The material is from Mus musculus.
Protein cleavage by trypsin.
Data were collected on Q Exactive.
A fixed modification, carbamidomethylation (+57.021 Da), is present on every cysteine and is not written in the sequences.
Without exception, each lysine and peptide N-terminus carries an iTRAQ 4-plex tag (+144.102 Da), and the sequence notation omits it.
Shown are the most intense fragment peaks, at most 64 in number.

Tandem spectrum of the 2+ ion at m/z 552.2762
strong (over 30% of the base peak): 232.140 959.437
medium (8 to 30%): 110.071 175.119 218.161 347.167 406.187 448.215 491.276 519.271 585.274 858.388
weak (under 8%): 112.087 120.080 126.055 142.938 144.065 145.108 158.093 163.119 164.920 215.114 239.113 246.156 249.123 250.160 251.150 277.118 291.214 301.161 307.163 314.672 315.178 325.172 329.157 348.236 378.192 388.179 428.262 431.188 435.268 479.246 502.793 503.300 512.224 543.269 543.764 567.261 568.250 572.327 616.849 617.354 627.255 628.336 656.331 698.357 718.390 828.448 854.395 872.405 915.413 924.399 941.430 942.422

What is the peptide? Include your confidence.
TCIHTN[+0.9840]GR (very likely, 90%)

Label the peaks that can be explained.
| m/z | ion |
|---|---|
| 110.071 | H immonium |
| 112.087 | R-NH3 immonium |
| 145.108 | cleaved tag |
| 158.093 | y1-NH3 |
| 175.119 | y1 |
| 215.114 | y2-NH3 |
| 218.161 | a1 |
| 232.140 | y2 |
| 239.113 | int HT |
| 246.156 | b1 |
| 251.150 | int IH |
| 329.157 | y3-H2O |
| 347.167 | y3 |
| 378.192 | a2 |
| 388.179 | b2-H2O |
| 406.187 | b2 |
| 431.188 | y4-NH3 |
| 448.215 | y4 |
| 491.276 | a3 |
| 519.271 | b3 |
| 543.269 | precursor-H2O 2+ |
| 543.764 | precursor-NH3 2+ |
| 567.261 | y5-H2O |
| 568.250 | y5-NH3 |
| 585.274 | y5 |
| 628.336 | a4 |
| 656.331 | b4 |
| 698.357 | y6 |
| 854.395 | b6-H2O |
| 858.388 | y7 |
| 872.405 | b6 |

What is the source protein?
Cathepsin B (Ctsb, P10605), residues 121 to 128.